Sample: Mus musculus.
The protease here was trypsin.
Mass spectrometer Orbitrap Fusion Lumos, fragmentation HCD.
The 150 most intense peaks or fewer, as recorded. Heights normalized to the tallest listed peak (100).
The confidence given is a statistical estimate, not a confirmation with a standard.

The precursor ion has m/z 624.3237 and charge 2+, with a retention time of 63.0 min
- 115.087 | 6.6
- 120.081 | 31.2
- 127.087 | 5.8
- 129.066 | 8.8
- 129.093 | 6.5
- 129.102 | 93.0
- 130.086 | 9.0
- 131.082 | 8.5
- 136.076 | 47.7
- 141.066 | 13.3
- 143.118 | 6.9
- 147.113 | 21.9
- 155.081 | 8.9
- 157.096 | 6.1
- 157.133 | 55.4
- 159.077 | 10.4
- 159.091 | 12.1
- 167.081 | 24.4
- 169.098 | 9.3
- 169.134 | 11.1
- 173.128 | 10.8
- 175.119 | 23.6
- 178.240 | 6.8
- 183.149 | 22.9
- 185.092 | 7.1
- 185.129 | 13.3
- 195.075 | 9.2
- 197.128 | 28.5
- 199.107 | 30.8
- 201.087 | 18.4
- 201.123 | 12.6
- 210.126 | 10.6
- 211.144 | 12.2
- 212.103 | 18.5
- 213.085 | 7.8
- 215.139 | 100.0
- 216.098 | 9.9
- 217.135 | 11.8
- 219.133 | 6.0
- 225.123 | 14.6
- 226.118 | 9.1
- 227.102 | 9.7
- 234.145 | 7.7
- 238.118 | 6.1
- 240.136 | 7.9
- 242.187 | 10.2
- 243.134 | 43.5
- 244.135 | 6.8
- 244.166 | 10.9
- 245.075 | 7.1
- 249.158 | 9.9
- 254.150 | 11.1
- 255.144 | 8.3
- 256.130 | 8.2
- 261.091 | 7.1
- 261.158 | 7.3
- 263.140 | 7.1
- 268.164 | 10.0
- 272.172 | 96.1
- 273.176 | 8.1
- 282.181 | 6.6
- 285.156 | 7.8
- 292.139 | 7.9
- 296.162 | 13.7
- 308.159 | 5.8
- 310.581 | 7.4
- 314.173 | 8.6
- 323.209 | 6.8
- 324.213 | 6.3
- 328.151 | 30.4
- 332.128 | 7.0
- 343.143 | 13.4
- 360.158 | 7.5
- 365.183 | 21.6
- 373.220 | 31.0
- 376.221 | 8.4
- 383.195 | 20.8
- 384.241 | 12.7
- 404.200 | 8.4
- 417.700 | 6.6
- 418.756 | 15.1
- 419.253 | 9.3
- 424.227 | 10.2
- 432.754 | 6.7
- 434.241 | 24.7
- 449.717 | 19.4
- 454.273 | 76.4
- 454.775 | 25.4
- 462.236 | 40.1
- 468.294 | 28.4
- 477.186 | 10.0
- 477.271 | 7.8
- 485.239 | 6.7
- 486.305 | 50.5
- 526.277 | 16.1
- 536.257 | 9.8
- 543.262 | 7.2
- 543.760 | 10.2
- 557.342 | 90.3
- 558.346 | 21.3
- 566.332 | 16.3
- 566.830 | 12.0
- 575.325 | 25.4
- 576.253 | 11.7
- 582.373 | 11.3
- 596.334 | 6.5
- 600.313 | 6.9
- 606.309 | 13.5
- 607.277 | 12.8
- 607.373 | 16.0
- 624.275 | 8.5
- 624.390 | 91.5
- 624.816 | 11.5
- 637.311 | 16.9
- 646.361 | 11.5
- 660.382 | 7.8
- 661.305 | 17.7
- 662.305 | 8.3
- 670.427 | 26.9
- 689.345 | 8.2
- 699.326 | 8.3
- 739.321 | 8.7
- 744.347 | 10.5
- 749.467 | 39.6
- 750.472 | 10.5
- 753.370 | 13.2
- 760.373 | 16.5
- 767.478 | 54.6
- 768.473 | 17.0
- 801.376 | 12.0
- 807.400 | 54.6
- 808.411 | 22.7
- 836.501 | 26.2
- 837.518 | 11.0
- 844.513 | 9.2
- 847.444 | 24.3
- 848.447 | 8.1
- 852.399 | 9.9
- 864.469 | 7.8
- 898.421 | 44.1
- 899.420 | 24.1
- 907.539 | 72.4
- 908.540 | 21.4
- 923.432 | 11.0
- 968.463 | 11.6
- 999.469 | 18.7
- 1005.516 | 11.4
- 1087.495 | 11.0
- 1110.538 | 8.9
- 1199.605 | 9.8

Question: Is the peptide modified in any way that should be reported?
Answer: Yes, modified as follows: phosphorylation on S4.

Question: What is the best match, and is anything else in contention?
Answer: ELAS(ph)PLALTPR (prob. 0.99)

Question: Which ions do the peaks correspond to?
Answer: y1 = 175.119; y2 = 272.172; y3 = 373.220; y4 = 486.305; y5 = 557.342; y6 = 670.427; y7 = 767.478; y7^2+ = 384.241; y9 = 1005.516; b2 = 243.134; b3 = 314.173; y2-NH3 = 255.144; y4-H2O = 468.294; y7-H2O = 749.467; y8-H3PO4 = 836.501; y8-H3PO4^2+ = 418.756; y9-H3PO4 = 907.539; y9-H3PO4^2+ = 454.273; b2-H2O = 225.123; b3-H2O = 296.162; b4-H3PO4 = 383.195; a2 = 215.139; int LA-CO = 157.133; int PL-CO = 183.149; int LA = 185.129; int TP = 199.107; int PL = 211.144; int PLA = 282.181; b2 iso1 = 244.135; y2 iso1 = 273.176; y9-H3PO4^2+ iso1 = 454.775; y5 iso1 = 558.346; y7-H2O iso1 = 750.472; y9-H3PO4 iso1 = 908.540

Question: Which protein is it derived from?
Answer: Nuclear pore membrane glycoprotein 210 (Nup210, Q9QY81), residues 1836 to 1846.

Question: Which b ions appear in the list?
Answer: b2 and b3.

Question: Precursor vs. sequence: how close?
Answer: +0.5 ppm, based on a calculated m/z of 624.3234.

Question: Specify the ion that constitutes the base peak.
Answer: At m/z 215.139: a2, corresponding to the first 2 residues (EL), charge 1+, minus CO.